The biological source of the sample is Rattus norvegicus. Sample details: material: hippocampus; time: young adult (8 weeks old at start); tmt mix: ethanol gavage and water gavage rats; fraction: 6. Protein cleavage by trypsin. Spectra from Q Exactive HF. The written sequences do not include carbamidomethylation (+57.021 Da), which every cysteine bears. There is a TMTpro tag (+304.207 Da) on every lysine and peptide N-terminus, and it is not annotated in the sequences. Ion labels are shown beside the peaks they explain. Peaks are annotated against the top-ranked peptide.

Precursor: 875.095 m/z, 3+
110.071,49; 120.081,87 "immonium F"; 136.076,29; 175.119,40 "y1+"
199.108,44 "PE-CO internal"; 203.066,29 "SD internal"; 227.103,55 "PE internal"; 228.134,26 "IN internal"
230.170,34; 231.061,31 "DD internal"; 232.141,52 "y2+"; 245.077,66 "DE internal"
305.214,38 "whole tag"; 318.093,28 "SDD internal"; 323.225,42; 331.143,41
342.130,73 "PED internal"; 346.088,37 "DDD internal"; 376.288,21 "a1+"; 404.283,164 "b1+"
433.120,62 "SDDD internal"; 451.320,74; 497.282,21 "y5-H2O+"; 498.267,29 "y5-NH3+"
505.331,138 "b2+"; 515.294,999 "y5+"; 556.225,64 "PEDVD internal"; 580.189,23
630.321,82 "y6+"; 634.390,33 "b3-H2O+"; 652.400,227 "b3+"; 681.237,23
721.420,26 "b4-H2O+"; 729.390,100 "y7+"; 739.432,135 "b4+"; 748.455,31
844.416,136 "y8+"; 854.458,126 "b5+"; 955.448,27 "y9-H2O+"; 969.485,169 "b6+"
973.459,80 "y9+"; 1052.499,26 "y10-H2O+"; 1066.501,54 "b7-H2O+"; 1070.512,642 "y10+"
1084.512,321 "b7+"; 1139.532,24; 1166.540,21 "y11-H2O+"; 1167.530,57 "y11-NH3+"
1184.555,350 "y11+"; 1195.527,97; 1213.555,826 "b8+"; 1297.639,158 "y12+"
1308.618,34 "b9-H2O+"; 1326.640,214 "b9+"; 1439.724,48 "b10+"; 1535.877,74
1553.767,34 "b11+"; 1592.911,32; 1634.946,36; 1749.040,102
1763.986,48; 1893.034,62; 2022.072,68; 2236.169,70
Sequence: VTFSDDDEIINPEDVDPSVGR, firm, 99%
Mods: only the fixed ones; Molecular formula: C106[13C]7H176N26[15N]2O43; Bond coverage: 18 of 20; Organism: Rattus norvegicus; Order not shown by the fragments: P17-V19